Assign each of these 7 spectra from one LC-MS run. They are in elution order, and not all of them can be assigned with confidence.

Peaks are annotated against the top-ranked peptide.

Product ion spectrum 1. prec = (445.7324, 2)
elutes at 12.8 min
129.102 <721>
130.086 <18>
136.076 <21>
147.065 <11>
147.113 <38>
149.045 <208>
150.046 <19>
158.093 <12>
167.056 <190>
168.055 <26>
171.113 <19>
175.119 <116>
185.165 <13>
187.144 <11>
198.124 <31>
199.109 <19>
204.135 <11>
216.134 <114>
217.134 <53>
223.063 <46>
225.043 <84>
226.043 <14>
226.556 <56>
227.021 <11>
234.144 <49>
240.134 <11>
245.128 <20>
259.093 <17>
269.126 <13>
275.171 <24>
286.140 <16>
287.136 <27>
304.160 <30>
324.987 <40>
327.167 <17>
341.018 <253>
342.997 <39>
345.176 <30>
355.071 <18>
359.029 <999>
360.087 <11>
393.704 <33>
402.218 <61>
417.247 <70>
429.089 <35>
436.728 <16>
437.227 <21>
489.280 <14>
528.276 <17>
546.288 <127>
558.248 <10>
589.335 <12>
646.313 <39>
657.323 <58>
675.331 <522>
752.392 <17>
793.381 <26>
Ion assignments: 158.09 = y1-NH3, 175.12 = y1, 287.14 = y2-NH3, 304.16 = y2, 327.17 = b3-H2O, 345.18 = b3, 417.25 = y3, 436.73 = precursor-H2O²⁺, 528.28 = y4-H2O, 546.29 = y4
Leading candidate: TKDEIER (unlikely, 25%); TKDELER (unlikely, 25%); none of these (possible, 50%)
Neutral mass: 889.450 Da

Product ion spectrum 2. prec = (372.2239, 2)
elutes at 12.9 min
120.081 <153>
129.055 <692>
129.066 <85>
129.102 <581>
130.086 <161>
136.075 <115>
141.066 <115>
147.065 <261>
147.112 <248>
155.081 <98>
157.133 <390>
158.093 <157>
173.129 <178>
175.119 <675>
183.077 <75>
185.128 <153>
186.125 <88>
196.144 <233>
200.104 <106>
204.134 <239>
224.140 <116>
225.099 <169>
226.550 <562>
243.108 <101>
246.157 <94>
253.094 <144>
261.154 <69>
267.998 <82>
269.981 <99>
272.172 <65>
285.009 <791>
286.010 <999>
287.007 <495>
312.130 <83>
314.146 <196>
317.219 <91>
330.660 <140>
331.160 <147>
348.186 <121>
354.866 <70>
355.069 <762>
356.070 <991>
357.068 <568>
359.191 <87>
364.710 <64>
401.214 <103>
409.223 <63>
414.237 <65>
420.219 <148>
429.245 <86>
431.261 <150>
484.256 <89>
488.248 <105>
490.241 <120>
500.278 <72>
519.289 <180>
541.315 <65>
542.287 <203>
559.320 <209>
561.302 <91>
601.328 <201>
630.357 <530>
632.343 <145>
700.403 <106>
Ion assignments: 129.10 = y1-H2O, 130.09 = y1-NH3, 147.11 = y1, 157.13 = a2, 185.13 = b2, 186.13 = y2-H2O, 204.13 = y2, 317.22 = y3, 409.22 = b4-H2O, 414.24 = y4-NH3, 431.26 = y4, 559.32 = y5, 630.36 = y6
Leading candidate: LAQNIGK (confident, 98%)
Precursor error: -0.7 ppm | Backbone bonds with an ion: 6 of 6 | Neutral mass: 742.433 Da
Probable second peptide in the scan: TSSHVLSPER, charge 3, m/z 371.53; its peaks: 175.12 = y1, 401.21 = y3, 488.25 = y4, 601.33 = y5, 700.40 = y6

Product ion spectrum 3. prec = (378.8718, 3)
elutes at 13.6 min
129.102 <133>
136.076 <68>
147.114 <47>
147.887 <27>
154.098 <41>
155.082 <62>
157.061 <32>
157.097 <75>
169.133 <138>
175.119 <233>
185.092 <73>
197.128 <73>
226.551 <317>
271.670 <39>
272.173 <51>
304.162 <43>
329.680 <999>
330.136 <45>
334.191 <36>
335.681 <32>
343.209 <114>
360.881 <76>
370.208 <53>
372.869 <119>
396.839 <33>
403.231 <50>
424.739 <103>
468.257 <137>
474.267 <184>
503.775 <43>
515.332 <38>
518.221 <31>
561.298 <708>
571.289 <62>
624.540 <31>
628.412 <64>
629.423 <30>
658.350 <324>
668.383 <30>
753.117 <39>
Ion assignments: 136.08 = Y immonium, 175.12 = y1, 272.17 = y2, 343.21 = y6²⁺, 372.87 = precursor-H2O³⁺, 424.74 = y7²⁺, 468.26 = y8²⁺, 503.78 = y9²⁺, 668.38 = y6-NH3
Leading candidate: QASYSAVRPR (probable, 95%)
Precursor error: -0.5 ppm | Backbone bonds with an ion: 6 of 9 | Neutral mass: 1133.594 Da
Probable second peptide in the scan: VPSAVER, charge 2, m/z 379.21; its peaks: 197.13 = b2, 304.16 = y2, 403.23 = y3, 474.27 = y4, 561.30 = y5, 658.35 = y6

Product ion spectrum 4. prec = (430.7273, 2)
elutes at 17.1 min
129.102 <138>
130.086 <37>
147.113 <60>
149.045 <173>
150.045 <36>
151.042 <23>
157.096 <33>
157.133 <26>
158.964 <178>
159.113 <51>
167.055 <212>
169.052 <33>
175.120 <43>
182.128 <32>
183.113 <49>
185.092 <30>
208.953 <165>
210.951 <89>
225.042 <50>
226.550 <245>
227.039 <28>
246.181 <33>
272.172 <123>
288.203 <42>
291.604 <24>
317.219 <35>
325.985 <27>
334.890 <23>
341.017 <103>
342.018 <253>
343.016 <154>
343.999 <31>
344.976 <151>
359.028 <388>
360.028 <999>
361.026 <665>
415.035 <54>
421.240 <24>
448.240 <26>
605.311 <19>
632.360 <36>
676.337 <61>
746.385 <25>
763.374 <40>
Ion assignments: 129.10 = y1-H2O, 130.09 = y1-NH3, 147.11 = y1, 246.18 = y2, 317.22 = y3
Leading candidate: KDADNAVK (unlikely, 30%); none of these (likely, 70%)
Neutral mass: 859.440 Da

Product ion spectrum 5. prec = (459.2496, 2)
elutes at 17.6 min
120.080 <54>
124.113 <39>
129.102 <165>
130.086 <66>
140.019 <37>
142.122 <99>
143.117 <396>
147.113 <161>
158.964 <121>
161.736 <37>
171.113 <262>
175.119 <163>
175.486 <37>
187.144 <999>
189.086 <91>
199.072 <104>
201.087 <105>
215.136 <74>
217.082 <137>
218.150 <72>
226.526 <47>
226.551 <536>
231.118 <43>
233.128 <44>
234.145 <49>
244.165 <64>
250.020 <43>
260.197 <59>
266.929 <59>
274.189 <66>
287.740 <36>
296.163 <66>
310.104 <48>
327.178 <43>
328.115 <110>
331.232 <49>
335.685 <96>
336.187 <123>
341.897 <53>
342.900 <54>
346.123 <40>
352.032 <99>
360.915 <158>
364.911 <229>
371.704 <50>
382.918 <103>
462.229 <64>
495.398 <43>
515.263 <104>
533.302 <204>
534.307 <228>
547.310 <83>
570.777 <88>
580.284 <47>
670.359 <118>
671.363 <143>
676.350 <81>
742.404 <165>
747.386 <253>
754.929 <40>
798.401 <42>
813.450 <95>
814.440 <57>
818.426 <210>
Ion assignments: 129.10 = y1-H2O, 130.09 = y1-NH3, 143.12 = a2, 147.11 = y1, 171.11 = b2, 218.15 = y2, 328.12 = int(ESE-H2O), 331.23 = y3, 346.12 = int(ESE), 547.31 = y5, 676.35 = y6, 747.39 = y7, 818.43 = y8
Leading candidate: VAAESELAK (probable, 95%)
Precursor error: -2.1 ppm | Backbone bonds with an ion: 7 of 8 | Neutral mass: 916.485 Da

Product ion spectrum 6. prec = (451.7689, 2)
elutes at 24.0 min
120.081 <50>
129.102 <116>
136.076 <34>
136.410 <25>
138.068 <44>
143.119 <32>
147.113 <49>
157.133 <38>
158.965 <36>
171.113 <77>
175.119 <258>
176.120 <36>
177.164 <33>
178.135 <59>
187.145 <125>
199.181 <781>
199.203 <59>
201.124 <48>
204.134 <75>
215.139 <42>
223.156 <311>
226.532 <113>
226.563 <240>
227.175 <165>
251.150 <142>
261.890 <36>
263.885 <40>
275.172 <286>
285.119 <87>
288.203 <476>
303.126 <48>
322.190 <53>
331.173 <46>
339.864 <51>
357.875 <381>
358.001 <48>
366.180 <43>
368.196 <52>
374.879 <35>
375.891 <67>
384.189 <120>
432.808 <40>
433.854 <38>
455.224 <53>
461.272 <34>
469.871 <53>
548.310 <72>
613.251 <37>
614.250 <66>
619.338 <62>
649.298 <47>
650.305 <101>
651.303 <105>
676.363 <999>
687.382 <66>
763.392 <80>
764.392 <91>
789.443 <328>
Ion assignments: 129.10 = y1-H2O, 147.11 = y1, 199.18 = a2, 204.13 = y2, 227.18 = b2, 275.17 = y3, 461.27 = y5, 548.31 = y6, 619.34 = y7, 676.36 = y8, 789.44 = y9
Leading candidate: ILGASSVAGK (probable, 90%); IIGASSVAGK (unlikely, 5%)
Precursor error: -0.0 ppm | Backbone bonds with an ion: 8 of 9 | Neutral mass: 901.523 Da

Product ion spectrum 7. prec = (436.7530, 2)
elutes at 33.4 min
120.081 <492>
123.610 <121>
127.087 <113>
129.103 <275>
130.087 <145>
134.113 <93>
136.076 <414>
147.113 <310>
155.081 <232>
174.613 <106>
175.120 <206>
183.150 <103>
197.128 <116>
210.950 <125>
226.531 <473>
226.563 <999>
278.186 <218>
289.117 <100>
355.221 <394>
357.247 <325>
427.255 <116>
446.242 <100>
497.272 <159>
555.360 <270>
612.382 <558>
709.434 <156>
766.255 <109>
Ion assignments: nothing assigned
Leading candidate: unassigned
Neutral mass: 871.491 Da

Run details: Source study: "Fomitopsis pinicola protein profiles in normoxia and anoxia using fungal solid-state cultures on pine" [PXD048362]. The specimen is from Fomitopsis pinicola. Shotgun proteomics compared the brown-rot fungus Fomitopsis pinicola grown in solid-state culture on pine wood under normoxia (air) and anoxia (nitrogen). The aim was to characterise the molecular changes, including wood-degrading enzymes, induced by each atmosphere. The sample was digested using trypsin. Run on Orbitrap Exploris 480.